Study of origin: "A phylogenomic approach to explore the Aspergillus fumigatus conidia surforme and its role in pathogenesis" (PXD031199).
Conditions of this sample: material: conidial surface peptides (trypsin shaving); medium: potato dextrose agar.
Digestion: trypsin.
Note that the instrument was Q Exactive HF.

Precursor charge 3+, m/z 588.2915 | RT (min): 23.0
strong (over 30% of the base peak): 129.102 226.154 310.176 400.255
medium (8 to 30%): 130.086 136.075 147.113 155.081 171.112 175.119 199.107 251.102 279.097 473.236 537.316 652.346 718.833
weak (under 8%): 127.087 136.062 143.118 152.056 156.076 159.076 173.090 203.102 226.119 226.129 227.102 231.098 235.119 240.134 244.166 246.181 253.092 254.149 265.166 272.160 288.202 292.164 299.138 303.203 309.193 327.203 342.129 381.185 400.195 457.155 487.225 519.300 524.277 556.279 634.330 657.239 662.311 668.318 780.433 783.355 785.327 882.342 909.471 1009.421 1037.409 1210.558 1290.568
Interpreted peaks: 129.102: y1-H2O; 130.086: y1-NH3; 147.113: y1; 171.112: a2; 199.107: b2; 246.181: y2; 254.149: internal PGV; 303.203: y3; 309.193: b3-H2O; 310.176: b3-NH3; 327.203: b3; 342.129: internal PED; 381.185: internal KDH; 400.255: y4; 457.155: internal PEDD; 537.316: y5; 634.330: y6-H2O; 652.346: y6; 657.239: internal PEDDAE; 668.318: b6; 718.833: y13^2+; 780.433: y7; 783.355: b7; 909.471: y8; 1210.558: y11
Candidate: TPKPEDDAEKDHPGVK, almost certain, 99%
Elemental formula: C75H119N21O28
Calculated monoisotopic mass: 1761.8533 Da
Bond coverage: 13 of 15
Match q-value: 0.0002
Observed mass: 1761.853 Da
Residues the ladder does not order: T1-P2, P4-E5